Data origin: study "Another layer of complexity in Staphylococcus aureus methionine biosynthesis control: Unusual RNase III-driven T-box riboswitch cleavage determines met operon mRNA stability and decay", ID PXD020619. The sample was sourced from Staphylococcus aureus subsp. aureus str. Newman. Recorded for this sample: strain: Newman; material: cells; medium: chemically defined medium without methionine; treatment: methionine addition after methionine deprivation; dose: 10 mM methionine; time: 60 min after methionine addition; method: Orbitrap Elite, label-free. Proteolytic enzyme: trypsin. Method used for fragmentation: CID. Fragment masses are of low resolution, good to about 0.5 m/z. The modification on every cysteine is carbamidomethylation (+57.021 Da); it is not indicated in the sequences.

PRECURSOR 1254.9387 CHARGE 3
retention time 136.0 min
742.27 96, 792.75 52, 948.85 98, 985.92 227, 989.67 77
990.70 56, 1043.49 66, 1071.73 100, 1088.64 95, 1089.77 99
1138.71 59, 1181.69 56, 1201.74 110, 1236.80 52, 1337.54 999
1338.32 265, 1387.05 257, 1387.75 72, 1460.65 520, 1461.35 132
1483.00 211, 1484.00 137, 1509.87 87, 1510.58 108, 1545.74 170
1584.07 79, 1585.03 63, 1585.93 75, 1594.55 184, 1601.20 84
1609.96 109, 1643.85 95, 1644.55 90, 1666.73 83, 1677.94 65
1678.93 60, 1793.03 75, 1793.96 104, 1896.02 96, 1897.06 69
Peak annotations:
y18^2: 948.85
y21^2 +YTD: 1138.71
y25^2: 1337.54
y26^2 +V: 1387.05
y27^2 +F: 1460.65
y28^2 +V: 1510.58
y29^2 +A: 1545.74
y30^2 +Q: 1609.96
y31^2 +I: 1666.73
b11: 1089.77
b11-H2O: 1071.73
y30-H2O^2 or y30-NH3^2: 1601.20
Proposed peptide: GSVTSIQAVFVPADDYTDPAPATAFAHLDATTN[Deamidated]LER (40%)